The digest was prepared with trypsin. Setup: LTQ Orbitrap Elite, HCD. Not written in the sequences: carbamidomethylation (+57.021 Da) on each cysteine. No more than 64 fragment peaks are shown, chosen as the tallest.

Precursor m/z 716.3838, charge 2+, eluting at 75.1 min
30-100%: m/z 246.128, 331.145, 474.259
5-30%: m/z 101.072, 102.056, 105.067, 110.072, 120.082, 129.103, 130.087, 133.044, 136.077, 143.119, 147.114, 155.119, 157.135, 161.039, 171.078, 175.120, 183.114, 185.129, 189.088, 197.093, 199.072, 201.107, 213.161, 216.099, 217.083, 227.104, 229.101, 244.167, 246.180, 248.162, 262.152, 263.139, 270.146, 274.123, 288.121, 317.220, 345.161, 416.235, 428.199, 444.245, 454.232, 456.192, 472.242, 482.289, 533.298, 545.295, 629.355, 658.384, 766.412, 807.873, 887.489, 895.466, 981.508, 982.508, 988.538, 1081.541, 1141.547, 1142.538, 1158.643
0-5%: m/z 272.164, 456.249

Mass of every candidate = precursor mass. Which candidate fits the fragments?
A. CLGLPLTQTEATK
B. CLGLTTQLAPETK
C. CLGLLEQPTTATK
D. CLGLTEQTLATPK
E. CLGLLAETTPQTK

It is B, CLGLTTQLAPETK. b and y ions matched: 6 for A, 11 for B, 6 for C, 8 for D and 6 for E.

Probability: 0.99
Peak assignments:
Q immonium	101.072
E immonium	102.056
y1-H2O	129.103
y1-NH3	130.087
a1	133.044
y1	147.114
int. LA-CO	157.135
int. LA	185.129
int. PE	227.104
a2	246.128
y2	248.162
int. GLT	272.164
b2	274.123
b3	331.145
y8++	444.245
y4-H2O	456.249
y4	474.259
y5	545.295
y6	658.384
y8	887.489
y9	988.538
y11	1158.643